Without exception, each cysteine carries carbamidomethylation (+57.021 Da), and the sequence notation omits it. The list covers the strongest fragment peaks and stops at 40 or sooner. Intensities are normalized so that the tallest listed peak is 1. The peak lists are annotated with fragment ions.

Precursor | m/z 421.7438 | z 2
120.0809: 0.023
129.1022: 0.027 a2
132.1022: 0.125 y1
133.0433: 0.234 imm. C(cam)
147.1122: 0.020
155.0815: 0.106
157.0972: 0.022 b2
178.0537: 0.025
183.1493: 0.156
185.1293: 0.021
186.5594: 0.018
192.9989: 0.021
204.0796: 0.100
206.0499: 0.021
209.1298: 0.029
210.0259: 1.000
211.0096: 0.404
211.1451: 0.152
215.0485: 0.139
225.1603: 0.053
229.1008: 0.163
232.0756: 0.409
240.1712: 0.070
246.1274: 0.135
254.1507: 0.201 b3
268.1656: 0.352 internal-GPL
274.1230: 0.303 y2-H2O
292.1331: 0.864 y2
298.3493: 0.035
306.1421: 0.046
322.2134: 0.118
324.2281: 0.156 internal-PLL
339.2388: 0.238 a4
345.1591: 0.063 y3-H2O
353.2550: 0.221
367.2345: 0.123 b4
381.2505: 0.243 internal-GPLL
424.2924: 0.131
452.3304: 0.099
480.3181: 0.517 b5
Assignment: VGPLLACI
Posterior probability: 0.75
Could also be: VGPLLACL (0.20)
Observed mass: 841.473 Da

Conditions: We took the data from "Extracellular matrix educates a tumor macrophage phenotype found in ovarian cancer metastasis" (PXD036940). Species of origin: Homo sapiens. Sample conditions: clinical group: ovarian cancer metastasis; extract: ECM enrichment, urea solubilization, trypsin digest. The peptides come from proteins digested with trypsin. Recorded on Q Exactive.